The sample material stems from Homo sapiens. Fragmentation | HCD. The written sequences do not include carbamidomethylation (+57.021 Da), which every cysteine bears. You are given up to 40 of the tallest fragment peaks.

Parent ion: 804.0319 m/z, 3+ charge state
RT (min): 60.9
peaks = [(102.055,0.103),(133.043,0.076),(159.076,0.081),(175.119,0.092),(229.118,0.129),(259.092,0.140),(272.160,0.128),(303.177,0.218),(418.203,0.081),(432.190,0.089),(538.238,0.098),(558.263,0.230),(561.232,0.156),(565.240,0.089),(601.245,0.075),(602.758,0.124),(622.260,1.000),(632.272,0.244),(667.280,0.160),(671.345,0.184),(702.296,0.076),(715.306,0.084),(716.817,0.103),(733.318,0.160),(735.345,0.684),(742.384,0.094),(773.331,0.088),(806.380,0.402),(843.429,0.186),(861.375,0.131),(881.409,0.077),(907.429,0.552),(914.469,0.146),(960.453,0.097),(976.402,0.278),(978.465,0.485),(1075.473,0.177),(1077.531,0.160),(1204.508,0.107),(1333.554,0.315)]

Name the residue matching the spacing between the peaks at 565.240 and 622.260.
The peaks are 57.020 apart, matching glycine (G) with residue mass 57.021.

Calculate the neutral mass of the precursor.
First m/z − 1.00728, then × 3: 2409.074 Da.

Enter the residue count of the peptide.
Its length is 23 residues.

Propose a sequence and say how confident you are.
SALCEATGADVEEVATAIGM(ox)DQR - 0.99

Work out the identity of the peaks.
175.119,y1
303.177,y2
418.203,y3
565.240,y4
622.260,y5
735.345,y6
806.380,y7
907.429,y8
978.465,y9
1077.531,y10
159.076,b2
272.160,b3
432.190,b4
561.232,b5
632.272,b6
733.318,b7
861.375,b9
976.402,b10
1075.473,b11
1204.508,b12
1333.554,b13
558.263,y5-CH4SO
671.345,y6-CH4SO
742.384,y7-CH4SO
843.429,y8-CH4SO
914.469,y9-CH4SO
960.453,y9-H2O
715.306,b7-H2O
229.118,VE internal
259.092,EE internal
102.055,Imm-E
133.043,Imm-C(cam)